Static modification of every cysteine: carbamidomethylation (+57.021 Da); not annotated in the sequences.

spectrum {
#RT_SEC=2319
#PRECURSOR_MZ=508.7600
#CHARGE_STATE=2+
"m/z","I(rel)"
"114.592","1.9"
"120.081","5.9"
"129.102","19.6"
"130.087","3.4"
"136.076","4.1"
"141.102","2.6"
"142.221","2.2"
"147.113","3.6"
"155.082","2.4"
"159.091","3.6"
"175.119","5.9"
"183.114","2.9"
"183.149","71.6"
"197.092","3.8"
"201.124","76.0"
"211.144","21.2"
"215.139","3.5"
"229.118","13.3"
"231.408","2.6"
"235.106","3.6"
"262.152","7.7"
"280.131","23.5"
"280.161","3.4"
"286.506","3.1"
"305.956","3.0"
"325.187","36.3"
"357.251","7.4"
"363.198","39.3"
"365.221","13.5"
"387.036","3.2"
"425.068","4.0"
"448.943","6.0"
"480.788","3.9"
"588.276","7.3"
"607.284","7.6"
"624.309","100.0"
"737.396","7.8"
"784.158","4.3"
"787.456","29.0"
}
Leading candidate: [Gln->pyro-Glu]-QAPINFTSR
Posterior probability: 98%
Elemental formula: C45H69N13O14
Precursor error: -3.2 ppm
Explained intensity: 42%
Protein match: DDB1- and CUL4-associated factor 1 (DCAF1, Q9Y4B6)
Residues: 1045-1053
Protein's organism: Homo sapiens
Order taken from the database: Q1-P3, N5-F6
Fragment assignments: 175.119 y1; 262.152 y2; 363.198 y3; 624.309 y5; 737.396 y6; 280.131 b3; 607.284 y5-NH3; 155.082 a2; 325.187 int PIN; 120.081 imm F

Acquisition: Sampled organism(s): Homo sapiens. Digestion enzyme: trypsin. Tandem mass spectra were obtained by HCD.